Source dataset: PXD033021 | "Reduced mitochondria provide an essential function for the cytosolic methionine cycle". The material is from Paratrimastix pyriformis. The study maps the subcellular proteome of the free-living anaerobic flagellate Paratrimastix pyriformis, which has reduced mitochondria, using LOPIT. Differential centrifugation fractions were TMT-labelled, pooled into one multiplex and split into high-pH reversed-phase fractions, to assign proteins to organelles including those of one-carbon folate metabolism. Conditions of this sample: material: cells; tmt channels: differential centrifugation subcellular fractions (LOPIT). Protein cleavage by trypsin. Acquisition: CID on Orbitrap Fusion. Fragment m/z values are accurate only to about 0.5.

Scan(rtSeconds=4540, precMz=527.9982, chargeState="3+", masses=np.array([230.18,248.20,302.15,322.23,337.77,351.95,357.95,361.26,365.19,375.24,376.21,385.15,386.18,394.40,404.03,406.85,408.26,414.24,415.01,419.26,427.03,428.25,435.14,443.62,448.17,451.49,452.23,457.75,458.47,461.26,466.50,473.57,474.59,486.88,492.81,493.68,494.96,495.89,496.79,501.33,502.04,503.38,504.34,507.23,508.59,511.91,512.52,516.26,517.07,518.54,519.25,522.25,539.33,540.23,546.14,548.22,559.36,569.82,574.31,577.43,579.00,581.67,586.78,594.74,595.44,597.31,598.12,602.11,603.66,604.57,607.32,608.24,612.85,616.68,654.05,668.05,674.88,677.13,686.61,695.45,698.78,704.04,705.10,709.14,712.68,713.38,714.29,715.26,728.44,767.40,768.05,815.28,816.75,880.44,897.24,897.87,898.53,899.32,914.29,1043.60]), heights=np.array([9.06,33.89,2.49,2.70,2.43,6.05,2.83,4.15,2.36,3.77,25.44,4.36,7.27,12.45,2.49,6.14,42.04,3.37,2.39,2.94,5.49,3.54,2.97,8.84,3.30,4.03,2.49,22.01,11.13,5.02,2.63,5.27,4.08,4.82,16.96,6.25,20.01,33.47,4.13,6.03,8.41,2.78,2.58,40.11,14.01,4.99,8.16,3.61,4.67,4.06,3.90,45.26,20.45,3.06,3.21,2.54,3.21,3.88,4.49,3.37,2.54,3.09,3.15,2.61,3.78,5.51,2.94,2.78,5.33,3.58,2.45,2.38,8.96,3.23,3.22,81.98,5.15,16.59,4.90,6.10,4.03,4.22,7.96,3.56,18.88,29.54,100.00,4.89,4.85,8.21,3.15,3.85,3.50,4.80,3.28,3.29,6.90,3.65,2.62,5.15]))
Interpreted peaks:
| m/z | ion |
|---|---|
| 376.21 | y1 +K[TMT6plex] |
| 539.33 | y2 +Y |
| 668.05 | y3 +E |
| 767.40 | y4 +V |
| 880.44 | y5 +L |
| 408.26 | b3^2 +[TMT6plex]-K[TMT6plex]DL |
| 457.75 | b4^2 +V |
| 1043.60 | b5 +E |
| 540.23 | y2 iso1 |
Sequence: [TMT6plex]-K[TMT6plex]DLVEYK[TMT6plex]
P(correct): 0.95
Precursor error: -1.2 ppm; Explained intensity: 23%; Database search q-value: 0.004; Precursor neutral mass: 1580.973 Da